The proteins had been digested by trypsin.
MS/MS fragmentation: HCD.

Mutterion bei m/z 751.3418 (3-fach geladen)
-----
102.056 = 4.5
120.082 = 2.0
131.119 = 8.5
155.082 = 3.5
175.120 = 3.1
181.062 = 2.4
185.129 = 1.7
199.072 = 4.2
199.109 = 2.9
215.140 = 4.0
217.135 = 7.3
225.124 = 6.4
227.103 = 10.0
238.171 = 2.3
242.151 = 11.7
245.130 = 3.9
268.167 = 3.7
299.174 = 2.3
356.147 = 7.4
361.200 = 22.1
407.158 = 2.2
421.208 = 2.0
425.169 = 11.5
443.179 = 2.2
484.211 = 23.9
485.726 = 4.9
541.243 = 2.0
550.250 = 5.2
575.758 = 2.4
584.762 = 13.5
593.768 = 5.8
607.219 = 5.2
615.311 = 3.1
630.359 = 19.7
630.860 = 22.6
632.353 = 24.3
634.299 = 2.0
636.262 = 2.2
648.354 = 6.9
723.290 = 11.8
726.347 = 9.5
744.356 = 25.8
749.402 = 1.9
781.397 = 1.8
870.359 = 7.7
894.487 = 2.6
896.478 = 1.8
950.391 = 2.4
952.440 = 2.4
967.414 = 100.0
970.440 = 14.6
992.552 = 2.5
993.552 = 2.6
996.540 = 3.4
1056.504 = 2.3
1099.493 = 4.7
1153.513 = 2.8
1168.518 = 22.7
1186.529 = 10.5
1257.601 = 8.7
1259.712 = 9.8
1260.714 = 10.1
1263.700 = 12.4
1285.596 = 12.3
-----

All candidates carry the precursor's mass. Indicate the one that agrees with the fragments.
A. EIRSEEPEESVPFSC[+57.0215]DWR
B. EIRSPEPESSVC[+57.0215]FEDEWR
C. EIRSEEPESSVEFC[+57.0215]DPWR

A (EIRSEEPEESVPFSC[+57.0215]DWR).

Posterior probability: 0.99
Fragment annotation: 175.120 = y1 | 361.200 = y2 | 636.262 = y4 | 723.290 = y5 | 870.359 = y6 | 967.414 = y7 | 484.211 = y7²⁺ | 1153.513 = y9 | 615.311 = b5 | 744.356 = b6 | 421.208 = b7²⁺ | 485.726 = b8²⁺ | 1099.493 = b9 | 550.250 = b9²⁺ | 1186.529 = b10 | 593.768 = b10²⁺ | 1285.596 = b11 | 950.391 = y7-NH3 | 225.124 = b2-H2O | 726.347 = b6-H2O | 952.440 = b8-H2O | 541.243 = b9-H2O²⁺ | 1168.518 = b10-H2O | 584.762 = b10-H2O²⁺ | 634.299 = b11-H2O²⁺ | 102.056 = a1 | 215.140 = a2 | 1257.601 = a11 | 199.109 = int(EP-CO) | 217.135 = int(PF-CO) | 227.103 = int(EP) | 245.130 = int(PF) | 356.147 = int(EEP) | 443.179 = int(SEEP) | 607.219 = int(PFSC[+57.0215]D) | 120.082 = imm(F)